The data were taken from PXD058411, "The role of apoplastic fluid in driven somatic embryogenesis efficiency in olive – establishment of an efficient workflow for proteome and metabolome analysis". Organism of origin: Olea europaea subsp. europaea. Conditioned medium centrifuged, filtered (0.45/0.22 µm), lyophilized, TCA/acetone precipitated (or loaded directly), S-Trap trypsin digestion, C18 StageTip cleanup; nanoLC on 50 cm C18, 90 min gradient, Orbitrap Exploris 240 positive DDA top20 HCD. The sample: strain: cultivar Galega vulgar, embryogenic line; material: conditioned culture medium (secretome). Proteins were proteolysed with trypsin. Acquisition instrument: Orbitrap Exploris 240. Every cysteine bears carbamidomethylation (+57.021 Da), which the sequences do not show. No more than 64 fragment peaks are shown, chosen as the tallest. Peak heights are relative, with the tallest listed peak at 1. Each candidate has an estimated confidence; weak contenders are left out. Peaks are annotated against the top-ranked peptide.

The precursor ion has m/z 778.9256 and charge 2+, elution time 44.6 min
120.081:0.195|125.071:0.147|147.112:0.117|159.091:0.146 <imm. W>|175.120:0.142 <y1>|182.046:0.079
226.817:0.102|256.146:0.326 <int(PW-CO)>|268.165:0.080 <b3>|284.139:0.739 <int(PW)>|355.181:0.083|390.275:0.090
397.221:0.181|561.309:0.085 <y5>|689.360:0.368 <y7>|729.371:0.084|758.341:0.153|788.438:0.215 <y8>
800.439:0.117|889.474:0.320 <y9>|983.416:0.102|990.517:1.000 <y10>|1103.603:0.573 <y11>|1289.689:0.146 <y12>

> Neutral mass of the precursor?
In daltons, 1555.837, from (m/z − 1.00728) × 2.

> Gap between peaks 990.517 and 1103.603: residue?
The observed gap, 113.086, agrees with the residue mass of leucine or isoleucine (L/I), 113.084.

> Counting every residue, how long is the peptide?
Length: 15 residues.

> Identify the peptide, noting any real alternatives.
* VAPWITTVGAGTLDR (95%)

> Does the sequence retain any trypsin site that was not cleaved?
No missed sites.

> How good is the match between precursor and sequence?
The m/z should be 778.9252 in theory, so the error is +0.5 ppm.